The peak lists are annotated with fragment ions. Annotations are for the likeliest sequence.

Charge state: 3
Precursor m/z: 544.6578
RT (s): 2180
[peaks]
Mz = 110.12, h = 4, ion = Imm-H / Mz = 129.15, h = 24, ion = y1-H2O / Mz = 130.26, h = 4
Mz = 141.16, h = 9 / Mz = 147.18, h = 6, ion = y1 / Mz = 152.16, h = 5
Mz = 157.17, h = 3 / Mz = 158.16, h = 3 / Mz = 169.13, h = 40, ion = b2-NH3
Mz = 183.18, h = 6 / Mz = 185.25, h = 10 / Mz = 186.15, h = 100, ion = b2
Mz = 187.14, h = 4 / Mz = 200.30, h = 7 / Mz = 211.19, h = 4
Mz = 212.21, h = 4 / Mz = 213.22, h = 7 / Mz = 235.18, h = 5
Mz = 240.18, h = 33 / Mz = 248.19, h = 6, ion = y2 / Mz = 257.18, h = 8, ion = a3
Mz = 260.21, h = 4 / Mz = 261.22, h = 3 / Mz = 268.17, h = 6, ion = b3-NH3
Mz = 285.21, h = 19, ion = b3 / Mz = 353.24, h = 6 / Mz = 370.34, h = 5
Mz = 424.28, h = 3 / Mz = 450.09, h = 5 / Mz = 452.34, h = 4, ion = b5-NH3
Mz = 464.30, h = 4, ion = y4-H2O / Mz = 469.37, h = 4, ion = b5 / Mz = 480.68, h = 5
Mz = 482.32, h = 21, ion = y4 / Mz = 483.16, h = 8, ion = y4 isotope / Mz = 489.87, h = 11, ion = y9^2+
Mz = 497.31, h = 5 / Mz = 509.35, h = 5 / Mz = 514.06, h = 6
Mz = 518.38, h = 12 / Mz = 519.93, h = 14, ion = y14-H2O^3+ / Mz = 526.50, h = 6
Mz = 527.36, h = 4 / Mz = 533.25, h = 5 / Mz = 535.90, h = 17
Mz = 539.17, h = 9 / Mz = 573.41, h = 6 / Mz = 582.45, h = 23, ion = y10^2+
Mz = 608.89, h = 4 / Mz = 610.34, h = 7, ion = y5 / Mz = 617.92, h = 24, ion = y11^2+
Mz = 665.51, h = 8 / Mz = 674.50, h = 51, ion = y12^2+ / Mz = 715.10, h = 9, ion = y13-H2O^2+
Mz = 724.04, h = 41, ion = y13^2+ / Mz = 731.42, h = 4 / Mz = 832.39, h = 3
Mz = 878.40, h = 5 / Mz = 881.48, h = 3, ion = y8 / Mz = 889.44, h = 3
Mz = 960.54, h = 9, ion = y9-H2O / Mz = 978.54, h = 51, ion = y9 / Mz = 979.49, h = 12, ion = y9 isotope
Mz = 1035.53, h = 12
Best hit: GQVLAK[Carbamidomethyl]PGTIKPHTK (0.75); or something unlisted (0.25)
Neutral mass: 1630.952 Da

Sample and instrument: Species of origin: Salmonella phage SPN3US. Conditions of this sample: material: cells; medium: M9CA medium with glucose. Proteins were cut into peptides with trypsin. Mass spectrometer used: Orbitrap Fusion Lumos. The fragment scans are low resolution (about ±0.5 m/z).